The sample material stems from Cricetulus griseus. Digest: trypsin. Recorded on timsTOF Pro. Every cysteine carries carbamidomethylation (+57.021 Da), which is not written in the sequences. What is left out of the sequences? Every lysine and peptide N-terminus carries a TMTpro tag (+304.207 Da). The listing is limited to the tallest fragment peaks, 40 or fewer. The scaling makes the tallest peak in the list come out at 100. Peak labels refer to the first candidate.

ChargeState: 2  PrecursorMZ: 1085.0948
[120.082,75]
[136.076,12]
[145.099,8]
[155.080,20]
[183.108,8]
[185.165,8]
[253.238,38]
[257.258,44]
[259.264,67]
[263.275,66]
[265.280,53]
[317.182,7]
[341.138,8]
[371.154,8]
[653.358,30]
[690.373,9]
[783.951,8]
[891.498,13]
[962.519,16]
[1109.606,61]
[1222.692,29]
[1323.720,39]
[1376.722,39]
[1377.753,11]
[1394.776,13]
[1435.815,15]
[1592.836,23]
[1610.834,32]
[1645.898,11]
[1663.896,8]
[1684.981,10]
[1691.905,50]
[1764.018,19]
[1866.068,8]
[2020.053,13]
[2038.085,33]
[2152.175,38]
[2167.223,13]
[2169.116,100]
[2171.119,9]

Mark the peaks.
b5+ at 891.498 | b6+ at 962.519 | b7+ at 1109.606 | b8+ at 1222.692 | b9+ at 1323.720 | b10+ at 1394.776 | b12+ at 1610.834 | b16+ at 2038.085 | b12-H2O+ at 1592.836 | b13-H2O+ at 1691.905 | b16-H2O+ at 2020.053 | immonium F at 120.082

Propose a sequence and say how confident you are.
{"ICLAEAFLTADTVLNTL": "high, 99%"}

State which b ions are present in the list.
b5, b6, b7, b8, b9, b10, b12 and b16.